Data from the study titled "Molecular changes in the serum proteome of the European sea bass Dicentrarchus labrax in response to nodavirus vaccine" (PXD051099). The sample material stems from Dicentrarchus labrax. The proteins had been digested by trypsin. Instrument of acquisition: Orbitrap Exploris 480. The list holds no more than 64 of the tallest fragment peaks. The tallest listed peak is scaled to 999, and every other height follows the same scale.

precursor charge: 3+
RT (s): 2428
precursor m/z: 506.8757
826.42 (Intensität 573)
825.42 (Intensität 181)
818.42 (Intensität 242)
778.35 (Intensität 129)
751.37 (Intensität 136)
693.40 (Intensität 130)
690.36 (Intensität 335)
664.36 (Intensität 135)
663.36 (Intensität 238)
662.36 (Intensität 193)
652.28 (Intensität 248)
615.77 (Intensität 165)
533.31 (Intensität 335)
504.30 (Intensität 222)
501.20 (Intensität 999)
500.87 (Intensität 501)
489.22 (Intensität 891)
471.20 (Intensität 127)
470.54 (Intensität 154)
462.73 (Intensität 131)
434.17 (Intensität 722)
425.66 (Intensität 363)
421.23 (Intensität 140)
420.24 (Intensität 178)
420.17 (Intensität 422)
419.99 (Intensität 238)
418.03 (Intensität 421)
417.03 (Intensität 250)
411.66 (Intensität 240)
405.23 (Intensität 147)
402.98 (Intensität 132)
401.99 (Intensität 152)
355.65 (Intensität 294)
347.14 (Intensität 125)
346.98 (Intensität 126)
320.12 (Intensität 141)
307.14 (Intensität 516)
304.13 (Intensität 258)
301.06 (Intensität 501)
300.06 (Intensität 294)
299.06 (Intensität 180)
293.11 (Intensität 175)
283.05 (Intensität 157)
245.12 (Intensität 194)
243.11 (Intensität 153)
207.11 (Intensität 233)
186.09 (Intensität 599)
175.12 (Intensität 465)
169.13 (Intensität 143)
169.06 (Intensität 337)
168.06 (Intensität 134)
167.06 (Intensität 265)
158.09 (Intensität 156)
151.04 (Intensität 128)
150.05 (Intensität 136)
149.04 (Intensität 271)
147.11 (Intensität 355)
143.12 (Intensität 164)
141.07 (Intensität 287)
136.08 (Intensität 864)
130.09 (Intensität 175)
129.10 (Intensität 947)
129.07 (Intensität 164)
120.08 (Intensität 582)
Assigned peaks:
- Imm-Y, 136.08
- y(1)-NH3, 158.09
- y(1), 175.12
- y(4)++, 245.12
- y(4), 489.22
- prec-H2O+++, 500.87
- prec-NH3+++, 501.20
- y(10)++, 615.77
- y(5), 652.28
Candidates, best first:
1. QC(cam)IAQVEYPC(cam)GR plus a calcium ion in place of two protons (+37.947 Da), site not determined (confidence 0.35)
Observed mass: 1517.605 Da